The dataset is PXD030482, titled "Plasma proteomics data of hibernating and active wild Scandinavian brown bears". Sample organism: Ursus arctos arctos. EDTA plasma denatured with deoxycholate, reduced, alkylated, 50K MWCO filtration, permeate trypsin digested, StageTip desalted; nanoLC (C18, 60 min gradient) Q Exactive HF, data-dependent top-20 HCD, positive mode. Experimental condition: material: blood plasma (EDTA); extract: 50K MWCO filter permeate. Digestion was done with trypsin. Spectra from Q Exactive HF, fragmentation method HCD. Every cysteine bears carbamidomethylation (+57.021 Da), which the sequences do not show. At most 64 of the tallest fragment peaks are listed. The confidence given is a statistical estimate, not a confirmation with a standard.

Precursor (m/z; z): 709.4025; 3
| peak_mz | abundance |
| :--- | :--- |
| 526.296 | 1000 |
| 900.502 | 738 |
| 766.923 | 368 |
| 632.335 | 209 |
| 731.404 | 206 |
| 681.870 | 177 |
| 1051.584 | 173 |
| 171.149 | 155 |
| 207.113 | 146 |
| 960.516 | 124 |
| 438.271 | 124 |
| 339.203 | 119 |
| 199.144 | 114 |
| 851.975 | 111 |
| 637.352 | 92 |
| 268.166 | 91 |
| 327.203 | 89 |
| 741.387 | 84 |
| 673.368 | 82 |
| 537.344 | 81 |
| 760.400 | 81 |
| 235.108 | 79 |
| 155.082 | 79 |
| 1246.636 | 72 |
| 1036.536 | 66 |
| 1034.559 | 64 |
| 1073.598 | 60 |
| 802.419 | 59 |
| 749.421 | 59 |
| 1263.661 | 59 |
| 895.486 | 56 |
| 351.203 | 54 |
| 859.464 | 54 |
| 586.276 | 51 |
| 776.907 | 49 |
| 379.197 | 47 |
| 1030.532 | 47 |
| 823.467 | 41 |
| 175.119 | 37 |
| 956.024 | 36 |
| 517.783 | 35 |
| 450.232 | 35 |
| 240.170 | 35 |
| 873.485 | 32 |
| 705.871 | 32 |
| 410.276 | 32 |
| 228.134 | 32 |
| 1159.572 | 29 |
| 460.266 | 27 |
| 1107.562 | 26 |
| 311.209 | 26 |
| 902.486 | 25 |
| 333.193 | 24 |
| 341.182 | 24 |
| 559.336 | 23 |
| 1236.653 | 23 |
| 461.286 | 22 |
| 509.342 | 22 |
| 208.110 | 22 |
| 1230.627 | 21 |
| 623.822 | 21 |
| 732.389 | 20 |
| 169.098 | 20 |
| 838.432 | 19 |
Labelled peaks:
- 175.119: y1
- 586.276: y5
- 1051.584: y9
- 526.296: y9^2+
- 1263.661: y11
- 632.335: y11^2+
- 681.870: y12^2+
- 731.404: y13^2+
- 766.923: y14^2+
- 823.467: y15^2+
- 851.975: y16^2+
- 900.502: y17^2+
- 199.144: b2
- 327.203: b3
- 838.432: y7-NH3
- 1034.559: y9-NH3
- 517.783: y9-NH3^2+
- 1246.636: y11-NH3
- 623.822: y11-NH3^2+
- 956.024: y18-NH3^2+
- 171.149: a2
- 155.082: internal-PG
- 228.134: internal-VQ
- 268.166: internal-PGI
- 339.203: internal-PGIA
- 438.271: internal-PGIAV
- 537.344: internal-PGIAVV
Assignment: VVQPGIAVVPDPVLRPCPGR
Probability: 0.99
Modified residues: only the fixed ones
Theoretical neutral mass: 2125.1830 Da
Explained intensity: 71%
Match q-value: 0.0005
Observed mass: 2125.186 Da